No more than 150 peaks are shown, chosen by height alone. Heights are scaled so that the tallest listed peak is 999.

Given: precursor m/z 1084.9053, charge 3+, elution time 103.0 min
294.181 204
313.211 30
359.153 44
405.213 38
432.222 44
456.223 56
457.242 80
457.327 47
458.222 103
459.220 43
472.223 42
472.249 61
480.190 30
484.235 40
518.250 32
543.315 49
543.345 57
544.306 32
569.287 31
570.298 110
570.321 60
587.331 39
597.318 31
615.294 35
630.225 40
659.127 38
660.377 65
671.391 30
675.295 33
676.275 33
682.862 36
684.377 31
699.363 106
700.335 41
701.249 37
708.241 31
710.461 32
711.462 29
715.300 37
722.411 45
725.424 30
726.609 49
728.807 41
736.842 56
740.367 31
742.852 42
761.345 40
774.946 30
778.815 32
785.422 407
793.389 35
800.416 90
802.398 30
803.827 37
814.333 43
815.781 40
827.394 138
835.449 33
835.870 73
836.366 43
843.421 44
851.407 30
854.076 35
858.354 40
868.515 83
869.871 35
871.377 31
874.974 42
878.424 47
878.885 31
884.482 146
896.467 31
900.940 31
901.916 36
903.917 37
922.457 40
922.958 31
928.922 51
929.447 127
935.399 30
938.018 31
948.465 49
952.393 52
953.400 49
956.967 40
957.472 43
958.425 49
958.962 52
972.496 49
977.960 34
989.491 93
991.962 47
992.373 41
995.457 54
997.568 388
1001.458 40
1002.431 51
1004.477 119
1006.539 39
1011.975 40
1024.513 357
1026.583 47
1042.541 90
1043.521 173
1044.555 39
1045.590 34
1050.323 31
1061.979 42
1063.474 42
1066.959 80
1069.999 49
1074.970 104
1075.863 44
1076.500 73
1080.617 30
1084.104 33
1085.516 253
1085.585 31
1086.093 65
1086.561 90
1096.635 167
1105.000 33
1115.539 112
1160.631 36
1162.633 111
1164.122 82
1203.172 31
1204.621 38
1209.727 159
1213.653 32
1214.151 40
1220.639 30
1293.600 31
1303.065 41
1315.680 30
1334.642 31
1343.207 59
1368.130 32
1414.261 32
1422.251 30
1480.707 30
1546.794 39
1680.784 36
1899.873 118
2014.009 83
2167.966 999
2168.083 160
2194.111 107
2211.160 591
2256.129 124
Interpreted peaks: 294.181 y2, 359.153 internal QET, 457.242 y3, 458.222 b4, 569.287 internal PVGSLD, 570.321 y4, 699.363 b6, 785.422 y6, 884.482 y7, 929.447 b8, 997.568 y8, 1024.513 b9-H2O, 1042.541 b9, 1096.635 y9, 1162.633 y21(2+), 1204.621 y22-NH3(2+), 1209.727 y10, 1220.639 b11-H2O, 2194.111 y20-NH3, 2211.160 y20, 2256.129 b21
Peptide call: TENLIQETLPVGSLDSNTMLVLVNTIYFK (fairly confident, 90%)
Chemical formula: C146H238N34O47S
Calculated mass: 3251.6999 Da
Bonds covered: 12 of 28
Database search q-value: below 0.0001
Measured neutral mass: 3251.694 Da
Residues whose order the peaks leave open: T1-L4, I5-Q6, E7-T8, P10-M19, N24-T25, F28-K29

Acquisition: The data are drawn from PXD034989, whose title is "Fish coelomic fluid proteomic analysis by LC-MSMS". Enzyme: trypsin. Acquired on timsTOF Pro.